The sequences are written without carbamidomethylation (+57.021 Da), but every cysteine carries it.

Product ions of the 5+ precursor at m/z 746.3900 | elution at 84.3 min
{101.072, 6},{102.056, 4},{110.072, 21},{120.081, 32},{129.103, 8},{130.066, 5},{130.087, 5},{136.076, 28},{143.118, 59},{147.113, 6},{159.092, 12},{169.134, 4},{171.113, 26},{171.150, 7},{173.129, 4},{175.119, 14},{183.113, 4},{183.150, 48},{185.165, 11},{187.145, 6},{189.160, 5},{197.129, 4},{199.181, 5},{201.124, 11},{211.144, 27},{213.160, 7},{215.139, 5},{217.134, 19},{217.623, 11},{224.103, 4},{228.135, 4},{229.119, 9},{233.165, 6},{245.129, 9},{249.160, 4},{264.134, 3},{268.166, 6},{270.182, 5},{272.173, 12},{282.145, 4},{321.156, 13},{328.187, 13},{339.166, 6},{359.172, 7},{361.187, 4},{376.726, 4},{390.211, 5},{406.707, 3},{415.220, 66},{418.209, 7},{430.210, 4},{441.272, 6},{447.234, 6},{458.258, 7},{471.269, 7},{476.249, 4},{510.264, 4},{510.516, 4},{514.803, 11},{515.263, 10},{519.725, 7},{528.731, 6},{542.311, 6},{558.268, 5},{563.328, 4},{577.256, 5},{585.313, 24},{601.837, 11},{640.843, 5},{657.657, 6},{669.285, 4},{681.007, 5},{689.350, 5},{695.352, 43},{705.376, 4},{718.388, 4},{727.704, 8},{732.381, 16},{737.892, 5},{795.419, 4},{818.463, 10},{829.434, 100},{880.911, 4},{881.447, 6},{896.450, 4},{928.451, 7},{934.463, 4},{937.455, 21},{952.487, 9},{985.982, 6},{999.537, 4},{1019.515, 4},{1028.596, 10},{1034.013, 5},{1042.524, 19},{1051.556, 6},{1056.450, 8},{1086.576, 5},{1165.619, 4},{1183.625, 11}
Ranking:
1. AVPIPPHPIYIPPSM[Oxidation]M[Oxidation]EHTLPPPPSGLPFNAQPR	highly likely, 90%
Chemical formula: C173H263N43O45S2
Calculated monoisotopic mass: 3726.9055 Da
Explained intensity: 59%
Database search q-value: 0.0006
Source protein: U2 snRNP-associated SURP motif-containing protein (U2SURP, O15042)
Organism: Homo sapiens
Observed mass: 3726.914 Da
Fragment annotation: 101.072 [immonium Q], 102.056 [immonium E], 110.072 [immonium H], 120.081 [immonium F], 136.076 [immonium Y], 143.118 [a(2)], 169.134 [internal VP-CO], 171.113 [b(2)], 175.119 [y(1)], 183.150 [internal PI-CO], 187.145 [internal TL-CO], 197.129 [internal VP], 211.144 [internal PI], 215.139 [internal TL], 217.134 [internal PF-CO], 245.129 [internal PF], 264.134 [internal PPS-H2O], 268.166 [b(3)], 272.173 [y(2)], 282.145 [internal PPS], 339.166 [internal PPSG], 359.172 [internal PFN], 406.707 [y(7)-NH3++], 415.220 [y(7)++], 430.210 [internal PFNA], 471.269 [y(4)], 476.249 [internal PPPPS], 542.311 [internal PIPPH], 558.268 [internal PFNAQ], 585.313 [y(5)], 640.843 [y(12)++], 705.376 [internal PPHPIY], 732.381 [y(6)], 737.892 [y(14)++], 829.434 [y(7)], 999.537 [y(9)], 1042.524 [y(19)-H2O++], 1086.576 [y(10)], 1165.619 [y(11)-H2O], 1183.625 [y(11)]

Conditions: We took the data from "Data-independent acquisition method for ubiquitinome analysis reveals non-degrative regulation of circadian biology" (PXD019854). Source species: Homo sapiens. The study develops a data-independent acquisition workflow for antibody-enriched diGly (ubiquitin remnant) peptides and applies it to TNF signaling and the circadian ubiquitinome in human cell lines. Sample details: strain: U2OS; material: cells; treatment: MG132 (proteasome inhibitor); dose: 10 µM; time: 4 h; medium: DMEM with 10% fetal bovine serum; extract: diGly (K-ε-GG) antibody enrichment; fraction: pool P1. The peptides come from proteins digested with trypsin. MS2 spectra: HCD, acquired on Q Exactive.